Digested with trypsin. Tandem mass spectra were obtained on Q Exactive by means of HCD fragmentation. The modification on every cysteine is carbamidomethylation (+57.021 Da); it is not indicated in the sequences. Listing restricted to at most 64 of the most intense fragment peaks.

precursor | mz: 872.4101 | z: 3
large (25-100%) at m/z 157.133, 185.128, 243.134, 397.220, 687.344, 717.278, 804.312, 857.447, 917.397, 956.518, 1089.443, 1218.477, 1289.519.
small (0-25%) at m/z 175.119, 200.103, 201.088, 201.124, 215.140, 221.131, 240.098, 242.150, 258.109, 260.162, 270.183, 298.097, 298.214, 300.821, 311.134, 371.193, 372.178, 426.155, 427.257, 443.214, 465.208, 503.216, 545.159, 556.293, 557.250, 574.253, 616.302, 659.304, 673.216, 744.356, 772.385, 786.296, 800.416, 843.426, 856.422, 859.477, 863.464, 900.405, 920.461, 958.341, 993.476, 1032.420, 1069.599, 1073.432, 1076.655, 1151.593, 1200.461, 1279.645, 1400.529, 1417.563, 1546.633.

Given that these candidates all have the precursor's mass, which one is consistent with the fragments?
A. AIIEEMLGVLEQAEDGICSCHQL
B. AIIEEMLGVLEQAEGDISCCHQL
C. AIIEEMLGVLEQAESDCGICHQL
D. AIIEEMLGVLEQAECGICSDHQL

(B)

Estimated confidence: confident
Labelled peaks: {"804.312": "y6", "1089.443": "y9", "243.134": "y2-17", "157.133": "a2", "185.128": "b2", "1218.477": "y10", "956.518": "b9", "1289.519": "y11", "687.344": "b6", "917.397": "y7", "857.447": "b8", "717.278": "y5", "397.220": "y3", "240.098": "int. EQ-18", "258.109": "int. EQ", "557.250": "y4", "1032.420": "y8", "372.178": "int. IEE", "556.293": "b5", "371.193": "int. LEQ", "298.214": "b3", "800.416": "b7", "201.088": "int. AE", "200.103": "int. QA", "242.150": "y2-18", "1400.529": "y12-17", "1200.461": "y10-18", "503.216": "int. IEEM", "427.257": "b4", "545.159": "int. SCCH", "1546.633": "y13", "270.183": "int. LGV", "260.162": "y2", "1069.599": "b10", "201.124": "int. IS", "426.155": "int. CHQ", "1417.563": "y12", "298.097": "int. CH", "786.296": "y6-18"}